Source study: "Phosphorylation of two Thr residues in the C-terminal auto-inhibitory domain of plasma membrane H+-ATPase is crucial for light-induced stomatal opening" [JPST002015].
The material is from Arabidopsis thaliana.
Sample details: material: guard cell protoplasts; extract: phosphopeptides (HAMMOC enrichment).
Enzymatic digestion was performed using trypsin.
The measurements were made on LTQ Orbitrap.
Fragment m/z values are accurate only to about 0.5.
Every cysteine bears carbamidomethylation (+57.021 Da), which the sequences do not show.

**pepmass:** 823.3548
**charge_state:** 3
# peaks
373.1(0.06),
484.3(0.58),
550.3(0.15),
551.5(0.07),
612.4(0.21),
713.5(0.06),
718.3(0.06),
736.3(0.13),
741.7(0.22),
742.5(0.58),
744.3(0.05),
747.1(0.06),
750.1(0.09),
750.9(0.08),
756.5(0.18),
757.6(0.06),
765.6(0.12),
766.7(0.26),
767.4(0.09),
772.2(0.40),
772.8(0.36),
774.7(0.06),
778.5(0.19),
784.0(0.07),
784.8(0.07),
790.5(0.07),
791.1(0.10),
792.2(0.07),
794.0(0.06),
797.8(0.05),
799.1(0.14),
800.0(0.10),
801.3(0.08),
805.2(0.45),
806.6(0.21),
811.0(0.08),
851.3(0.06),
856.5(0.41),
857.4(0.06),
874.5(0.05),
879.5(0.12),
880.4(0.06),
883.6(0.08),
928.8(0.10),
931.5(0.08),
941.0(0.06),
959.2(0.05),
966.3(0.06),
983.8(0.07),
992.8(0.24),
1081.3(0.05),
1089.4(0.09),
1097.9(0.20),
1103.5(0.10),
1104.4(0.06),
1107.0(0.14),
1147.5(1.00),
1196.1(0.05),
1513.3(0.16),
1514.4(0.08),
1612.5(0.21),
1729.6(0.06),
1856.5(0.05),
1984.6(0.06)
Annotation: y4 = 484.3; y5 = 612.4; precursor-H3PO4+++ = 791.1; b15-H2O++ = 797.8; b15++ = 806.6; b8 = 851.3; y7 = 856.5; y7 M+1 = 857.4; b17++ = 928.8; y16++ = 931.5; b9 = 966.3; b18++ or b19-H3PO4++ = 992.8; b10 = 1081.3; b20-H2O++ or b20-NH3++ = 1089.4; b20++ or y19-H2O++ = 1097.9; y19++ = 1107.0; b21++ = 1147.5; b14 = 1513.3; b14 M+1 = 1514.4; b15 = 1612.5; b17 = 1856.5; b18 = 1984.6
Candidates:
- LAAPSS[Phospho]PFDDDSDDVDEQPLVR	medium
- LAAPS[Phospho]SPFDDDSDDVDEQPLVR	very low
Measured neutral mass: 2467.043 Da